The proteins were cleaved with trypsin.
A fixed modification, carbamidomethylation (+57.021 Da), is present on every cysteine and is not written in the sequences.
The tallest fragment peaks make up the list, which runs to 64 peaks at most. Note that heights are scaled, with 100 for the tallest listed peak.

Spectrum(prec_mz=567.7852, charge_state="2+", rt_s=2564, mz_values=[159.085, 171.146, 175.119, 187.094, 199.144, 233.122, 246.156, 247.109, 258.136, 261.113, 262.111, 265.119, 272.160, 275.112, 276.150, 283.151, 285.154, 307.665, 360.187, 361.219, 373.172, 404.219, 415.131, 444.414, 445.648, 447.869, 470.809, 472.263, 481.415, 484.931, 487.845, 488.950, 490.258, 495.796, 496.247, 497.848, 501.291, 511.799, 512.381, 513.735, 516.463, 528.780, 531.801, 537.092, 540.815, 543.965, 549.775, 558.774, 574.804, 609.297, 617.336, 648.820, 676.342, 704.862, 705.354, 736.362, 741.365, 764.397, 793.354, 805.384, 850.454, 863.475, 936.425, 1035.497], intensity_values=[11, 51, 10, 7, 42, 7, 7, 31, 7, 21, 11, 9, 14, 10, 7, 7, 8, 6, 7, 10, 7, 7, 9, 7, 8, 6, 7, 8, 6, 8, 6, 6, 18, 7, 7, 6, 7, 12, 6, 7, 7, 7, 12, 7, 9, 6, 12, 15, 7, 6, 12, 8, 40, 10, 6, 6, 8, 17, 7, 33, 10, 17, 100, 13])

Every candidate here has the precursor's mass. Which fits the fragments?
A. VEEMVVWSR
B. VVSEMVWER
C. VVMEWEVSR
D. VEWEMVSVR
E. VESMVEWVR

The answer is VVMEWEVSR, option C.

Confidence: very high
Matched peaks: {"175.12": "y(1)", "199.14": "b(2)", "361.22": "y(3)", "490.26": "y(4)", "558.77": "parent-H2O++", "676.34": "y(5)", "805.38": "y(6)", "936.43": "y(7)", "1035.50": "y(8)"}